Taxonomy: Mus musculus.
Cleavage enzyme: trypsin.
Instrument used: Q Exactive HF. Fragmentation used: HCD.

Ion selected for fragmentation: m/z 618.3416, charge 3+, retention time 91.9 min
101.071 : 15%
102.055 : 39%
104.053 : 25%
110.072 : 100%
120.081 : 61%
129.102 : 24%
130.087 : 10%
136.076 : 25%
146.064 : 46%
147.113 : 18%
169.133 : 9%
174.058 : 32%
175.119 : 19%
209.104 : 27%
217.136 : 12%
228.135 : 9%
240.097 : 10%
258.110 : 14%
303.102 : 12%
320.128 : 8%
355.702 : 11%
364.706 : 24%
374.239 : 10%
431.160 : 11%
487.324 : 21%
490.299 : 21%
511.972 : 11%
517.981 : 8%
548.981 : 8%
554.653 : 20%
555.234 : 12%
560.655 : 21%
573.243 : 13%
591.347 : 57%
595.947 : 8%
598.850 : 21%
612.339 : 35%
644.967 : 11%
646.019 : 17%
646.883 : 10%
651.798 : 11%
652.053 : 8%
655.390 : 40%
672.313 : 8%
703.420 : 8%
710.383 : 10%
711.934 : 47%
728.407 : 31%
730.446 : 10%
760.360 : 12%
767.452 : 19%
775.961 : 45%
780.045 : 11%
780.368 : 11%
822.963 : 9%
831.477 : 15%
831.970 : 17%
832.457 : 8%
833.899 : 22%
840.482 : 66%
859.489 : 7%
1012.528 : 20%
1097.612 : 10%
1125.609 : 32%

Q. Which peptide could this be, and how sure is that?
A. [+42.0106]-MEQLLRAQLHTTTLR 99%

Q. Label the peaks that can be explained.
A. imm H (110.072); y14²⁺ (840.482); y5 (591.347); y12²⁺ (711.934); a1 (146.064); y13²⁺ (775.961); y11²⁺ (655.390); imm E (102.055); p-H2O³⁺ (612.339); b1 (174.058); b9 (1125.609); y6 (728.407); imm M (104.053); y6²⁺ (364.706); y4 (490.299); y14³⁺ (560.655); y10²⁺ (598.850); b8 (1012.528); y13-NH3²⁺ (767.452); y1 (175.119); y14-NH3²⁺ (831.970); y14-H2O²⁺ (831.477); imm Q (101.071); internal-EQ (258.110); b2 (303.102); y6-H2O²⁺ (355.702); b3 (431.160); a9 (1097.612); internal-EQ-H2O (240.097); y11-NH3²⁺ (646.883); y12-NH3²⁺ (703.420)